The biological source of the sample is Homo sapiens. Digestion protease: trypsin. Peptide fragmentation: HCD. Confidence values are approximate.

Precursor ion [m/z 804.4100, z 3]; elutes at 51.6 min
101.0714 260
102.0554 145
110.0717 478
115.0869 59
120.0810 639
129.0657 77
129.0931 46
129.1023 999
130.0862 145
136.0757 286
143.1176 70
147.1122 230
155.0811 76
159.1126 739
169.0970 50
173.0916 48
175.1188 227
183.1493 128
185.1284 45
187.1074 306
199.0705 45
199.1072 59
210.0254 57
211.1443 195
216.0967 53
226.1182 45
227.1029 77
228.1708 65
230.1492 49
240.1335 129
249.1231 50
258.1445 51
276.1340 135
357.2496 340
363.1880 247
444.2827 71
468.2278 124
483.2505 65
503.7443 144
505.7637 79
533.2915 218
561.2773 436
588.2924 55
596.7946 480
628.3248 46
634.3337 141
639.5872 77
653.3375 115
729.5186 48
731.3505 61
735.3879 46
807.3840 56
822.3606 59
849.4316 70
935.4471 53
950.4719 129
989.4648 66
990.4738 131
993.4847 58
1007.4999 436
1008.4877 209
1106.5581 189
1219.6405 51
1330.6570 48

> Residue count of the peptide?
It contains 23 residues.

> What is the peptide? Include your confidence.
#1 SVFQGHVTHQALVGTNTTGISEK [high]

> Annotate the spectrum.
147.1122 y1; 363.1880 y3; 533.2915 y5; 634.3337 y6; 735.3879 y7; 849.4316 y8; 950.4719 y9; 1007.4999 y10; 1106.5581 y11; 1219.6405 y12; 187.1074 b2; 993.4847 b9; 561.2773 b10++; 596.7946 b11++; 653.3375 b12++; 129.1023 y1-H2O; 130.0862 y1-NH3; 258.1445 y2-H2O; 173.0916 y3-H2O++; 990.4738 y10-NH3; 169.0970 b2-H2O; 159.1126 a2; 185.1284 int AL; 216.0967 int TN; 276.1340 int FQ; 101.0714 immonium Q; 102.0554 immonium E; 110.0717 immonium H; 120.0810 immonium F